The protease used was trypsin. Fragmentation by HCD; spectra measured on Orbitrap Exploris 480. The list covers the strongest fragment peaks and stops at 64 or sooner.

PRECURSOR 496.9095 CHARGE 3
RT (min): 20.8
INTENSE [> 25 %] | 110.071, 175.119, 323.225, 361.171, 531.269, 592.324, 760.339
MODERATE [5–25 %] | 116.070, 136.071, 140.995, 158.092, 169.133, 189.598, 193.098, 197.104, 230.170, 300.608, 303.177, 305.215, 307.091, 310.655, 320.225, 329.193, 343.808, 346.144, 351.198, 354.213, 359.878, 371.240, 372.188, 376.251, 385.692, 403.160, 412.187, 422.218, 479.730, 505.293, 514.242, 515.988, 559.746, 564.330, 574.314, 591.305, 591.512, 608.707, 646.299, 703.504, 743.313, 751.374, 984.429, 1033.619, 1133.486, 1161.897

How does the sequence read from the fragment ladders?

At charge 3+, a precursor m/z of 496.9095 gives a neutral mass of 1487.707 Da.

y ladder, read from the C-terminal end, beginning with water plus a proton (19.018):
y1 175.119: +156.101 = R
y3 371.240: +196.121 = a gap that could be P + V
y4 531.269: +160.029 = C(+57.02)
y5 646.299: +115.030 = D
y6 760.339: +114.040 = N
y8 984.429: +224.090 = a gap that could be H + S
MH+ - last y ion: 504.28 = a gap that could be A + E, after taking off the terminal +304.21

Here is the b series, read from the N-terminus and starting from a proton (1.007):
b1 376.251: +375.244 = A with the terminal +304.21
b2 505.293: +129.042 = E
b3 592.324: +87.031 = S

Joining the ladders at b 592.324 and y 760.339: 137.06 = H

Together the steps give (+304.21)-AESHNDC(+57.02)[gap 196.121]R, with each open stretch written as its mass.

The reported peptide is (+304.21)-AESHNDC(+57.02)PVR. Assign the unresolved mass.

The gap of 196.121 is PV, calculated 196.121.
Peptide mass: 1487.711 Da (calculated).

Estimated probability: 0.99
Fragment ions:
Imm-H 110.071
y1 175.119
b3 592.324
y6 760.339
y4 531.269
b2 505.293
y3 371.240
b1 376.251
y5 646.299
b6^2 479.730
b3-H2O 574.314
cleaved tag 305.215
y6-NH3 743.313
a3 564.330
y3-NH3 354.213
b5^2 422.218
y1-NH3 158.092
y4-NH3 514.242
y8 984.429
b7^2 559.746